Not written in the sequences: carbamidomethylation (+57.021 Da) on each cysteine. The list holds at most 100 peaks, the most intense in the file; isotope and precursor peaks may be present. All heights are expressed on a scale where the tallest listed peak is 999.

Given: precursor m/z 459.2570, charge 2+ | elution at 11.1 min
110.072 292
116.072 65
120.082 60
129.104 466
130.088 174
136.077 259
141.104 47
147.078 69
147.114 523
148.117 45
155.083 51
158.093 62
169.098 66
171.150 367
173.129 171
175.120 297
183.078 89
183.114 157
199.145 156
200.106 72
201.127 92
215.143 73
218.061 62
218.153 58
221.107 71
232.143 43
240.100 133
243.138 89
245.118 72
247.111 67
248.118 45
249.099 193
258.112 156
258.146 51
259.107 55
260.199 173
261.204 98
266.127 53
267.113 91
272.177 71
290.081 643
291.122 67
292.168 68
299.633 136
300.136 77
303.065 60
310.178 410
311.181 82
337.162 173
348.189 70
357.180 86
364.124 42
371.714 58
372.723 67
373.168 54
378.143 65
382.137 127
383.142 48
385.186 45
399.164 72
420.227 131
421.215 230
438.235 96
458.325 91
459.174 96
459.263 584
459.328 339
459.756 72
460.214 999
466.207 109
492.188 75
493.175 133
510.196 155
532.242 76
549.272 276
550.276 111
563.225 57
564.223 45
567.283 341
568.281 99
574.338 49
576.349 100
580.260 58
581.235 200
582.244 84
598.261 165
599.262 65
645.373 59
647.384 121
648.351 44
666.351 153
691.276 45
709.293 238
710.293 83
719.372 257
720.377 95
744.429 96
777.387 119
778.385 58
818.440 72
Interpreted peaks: y1+ +K 147.114; y3+ +SN 348.189; b2+ +KE 258.146; y1-H2O+ 129.104; y1-NH3+ 130.088; p++ 459.263; y1+ isotope 148.117
Candidate: KERGVSNK
Conf.: 50%
Another precursor seems to contribute: AQHEDQVEQYK (3+), giving y2+ 310.178; b3+ 337.162; y3+ 438.235; b4+ 466.207; y4+ 567.283; b5+ 581.235; y5+ 666.351; b6+ 709.293

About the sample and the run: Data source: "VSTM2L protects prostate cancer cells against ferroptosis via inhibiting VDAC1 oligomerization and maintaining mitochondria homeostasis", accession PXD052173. The sample originates from Homo sapiens. Conditions of this sample: strain: LNCaP; material: cells; health: prostate cancer; genotype: overexpression of Flag-VDAC1; treatment: anti-Flag pull-down of VDAC1; extract: anti-Flag immunoprecipitate, gel bands. The peptides result from digestion with trypsin. Mass spectrometer Q Exactive HF, fragmentation HCD.